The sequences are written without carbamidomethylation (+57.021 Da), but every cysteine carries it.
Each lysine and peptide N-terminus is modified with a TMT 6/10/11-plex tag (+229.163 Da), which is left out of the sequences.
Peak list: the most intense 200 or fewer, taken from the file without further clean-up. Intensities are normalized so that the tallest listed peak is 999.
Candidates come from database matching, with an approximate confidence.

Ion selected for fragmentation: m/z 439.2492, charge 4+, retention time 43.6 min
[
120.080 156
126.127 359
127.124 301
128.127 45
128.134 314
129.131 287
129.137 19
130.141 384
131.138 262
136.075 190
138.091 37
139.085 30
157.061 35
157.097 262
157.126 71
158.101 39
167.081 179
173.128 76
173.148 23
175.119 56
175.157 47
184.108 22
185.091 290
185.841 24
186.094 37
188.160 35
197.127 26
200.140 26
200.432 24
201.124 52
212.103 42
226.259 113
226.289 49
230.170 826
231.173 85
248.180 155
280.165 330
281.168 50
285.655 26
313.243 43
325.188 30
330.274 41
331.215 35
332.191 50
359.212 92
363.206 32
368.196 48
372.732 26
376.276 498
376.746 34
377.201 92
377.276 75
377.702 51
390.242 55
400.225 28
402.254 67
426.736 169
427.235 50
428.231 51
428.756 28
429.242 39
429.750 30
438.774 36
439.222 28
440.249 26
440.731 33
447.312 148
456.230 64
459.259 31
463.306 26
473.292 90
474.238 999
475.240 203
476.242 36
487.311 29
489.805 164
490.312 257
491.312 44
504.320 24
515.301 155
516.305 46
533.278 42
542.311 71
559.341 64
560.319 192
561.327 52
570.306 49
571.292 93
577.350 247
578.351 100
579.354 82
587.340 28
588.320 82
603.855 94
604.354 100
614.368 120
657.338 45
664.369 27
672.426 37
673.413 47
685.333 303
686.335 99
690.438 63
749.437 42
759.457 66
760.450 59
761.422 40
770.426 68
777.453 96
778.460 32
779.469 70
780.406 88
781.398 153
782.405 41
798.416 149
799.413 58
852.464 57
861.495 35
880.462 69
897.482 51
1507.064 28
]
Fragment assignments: none
Sequence: none found
Neutral mass: 1752.968 Da

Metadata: Sampled organism(s): Homo sapiens. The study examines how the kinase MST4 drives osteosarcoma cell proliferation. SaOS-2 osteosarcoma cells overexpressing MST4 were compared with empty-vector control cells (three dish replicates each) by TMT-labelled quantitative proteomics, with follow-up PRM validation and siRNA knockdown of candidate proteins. Sample details: strain: SaOS-2; material: osteosarcoma cells; tmt mix: MST4 overexpression and empty vector control, three replicates each. Proteins were subjected to digestion with trypsin. Run on Orbitrap Fusion, fragmented with HCD.